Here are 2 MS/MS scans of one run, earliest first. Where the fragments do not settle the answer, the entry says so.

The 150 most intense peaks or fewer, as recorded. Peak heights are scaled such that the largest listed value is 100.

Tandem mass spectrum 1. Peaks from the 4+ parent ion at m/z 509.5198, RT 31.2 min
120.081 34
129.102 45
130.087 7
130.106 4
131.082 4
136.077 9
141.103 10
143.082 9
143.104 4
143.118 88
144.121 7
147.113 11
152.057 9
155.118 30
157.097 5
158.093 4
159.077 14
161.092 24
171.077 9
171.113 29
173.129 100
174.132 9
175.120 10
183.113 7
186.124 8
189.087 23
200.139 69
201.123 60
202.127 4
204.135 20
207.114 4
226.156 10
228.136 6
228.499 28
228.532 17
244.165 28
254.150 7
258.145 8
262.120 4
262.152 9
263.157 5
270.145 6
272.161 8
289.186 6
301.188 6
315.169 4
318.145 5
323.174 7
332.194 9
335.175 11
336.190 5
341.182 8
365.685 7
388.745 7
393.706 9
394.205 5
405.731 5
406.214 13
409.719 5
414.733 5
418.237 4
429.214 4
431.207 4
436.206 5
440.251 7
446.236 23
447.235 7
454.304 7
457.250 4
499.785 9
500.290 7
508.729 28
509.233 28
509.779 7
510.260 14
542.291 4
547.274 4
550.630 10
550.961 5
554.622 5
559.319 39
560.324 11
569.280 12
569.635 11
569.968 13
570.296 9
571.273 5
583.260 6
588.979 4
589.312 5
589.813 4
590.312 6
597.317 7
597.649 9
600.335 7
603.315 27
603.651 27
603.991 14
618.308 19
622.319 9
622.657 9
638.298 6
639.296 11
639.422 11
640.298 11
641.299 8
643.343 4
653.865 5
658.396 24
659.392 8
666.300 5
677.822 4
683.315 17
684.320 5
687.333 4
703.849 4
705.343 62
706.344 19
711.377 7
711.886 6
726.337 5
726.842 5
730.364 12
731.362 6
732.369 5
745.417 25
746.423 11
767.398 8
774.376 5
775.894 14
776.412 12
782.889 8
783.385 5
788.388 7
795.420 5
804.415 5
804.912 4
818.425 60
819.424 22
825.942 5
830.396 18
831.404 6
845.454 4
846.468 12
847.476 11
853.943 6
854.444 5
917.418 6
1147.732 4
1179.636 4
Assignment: GITGVE[+57.0215]DKESWHGKPLPK
Posterior probability: 0.50
Close rivals: GITGVED[+57.0215]KESWHGKPLPK (prob. 0.15); GITGVEDK[+57.0215]ESWHGKPLPK (prob. 0.05)
The doubt is over which residue is modified.
Peak assignments under the best match:
143.118 a2
129.102 y1-H2O
171.113 b2
244.165 y2
569.968 y14^3 M+1
569.635 y14^3
147.113 y1
639.422 y6
226.156 y2-H2O
622.657 y16^3 M+1
622.319 y16^3
272.161 b3
454.304 y4
711.377 y12^2
130.087 y1-NH3
144.121 a2 M+1
388.745 y7^2
254.150 b3-H2O
853.943 y14^2
854.444 y14^2 M+1
795.420 y13-H2O^2
653.865 y11^2
804.415 y13^2
804.912 y13^2 M+1
130.106 y1-H2O M+1

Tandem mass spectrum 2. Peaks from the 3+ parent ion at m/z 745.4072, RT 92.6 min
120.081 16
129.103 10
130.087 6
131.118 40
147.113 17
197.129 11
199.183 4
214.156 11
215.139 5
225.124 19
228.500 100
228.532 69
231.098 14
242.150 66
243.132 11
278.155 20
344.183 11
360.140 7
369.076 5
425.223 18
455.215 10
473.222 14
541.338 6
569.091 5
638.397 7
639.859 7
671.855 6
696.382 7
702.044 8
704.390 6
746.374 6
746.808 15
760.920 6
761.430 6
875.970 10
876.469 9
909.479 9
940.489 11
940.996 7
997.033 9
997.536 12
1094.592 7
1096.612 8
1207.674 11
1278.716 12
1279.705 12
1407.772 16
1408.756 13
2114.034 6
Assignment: LQLETEIEALK[+57.0215]EELLFMK
Posterior probability: 0.85
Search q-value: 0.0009
Taxon: Homo sapiens
Order not fixed by the main ion series: L1-Q2, T5-E6, E12-L15
Peak assignments:
242.150 b2
278.155 y2
225.124 b2-NH3
425.223 y3
147.113 y1
1407.772 y11
120.081 imm(F)
231.098 internal ET
473.222 internal LETE
1278.716 y10
997.536 y16^2 M+1
344.183 internal LET
214.156 a2
940.489 y15^2
1207.674 y9
243.132 internal LE
875.970 y14^2
129.103 y1-H2O
876.469 y14^2 M+1
997.033 y16^2
909.479 y7
940.996 y15^2 M+1
1094.592 y8
360.140 internal ETE
639.859 y10^2
704.390 y11^2
760.920 y12^2
130.087 y1-NH3
215.139 internal LE-CO

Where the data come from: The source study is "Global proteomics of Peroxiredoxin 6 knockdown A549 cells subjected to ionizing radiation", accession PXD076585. Sampled organism(s): Homo sapiens. Sample conditions: strain: A549; material: cells. Proteolysis: trypsin. Which instrument and fragmentation? Orbitrap Exploris 480 and HCD.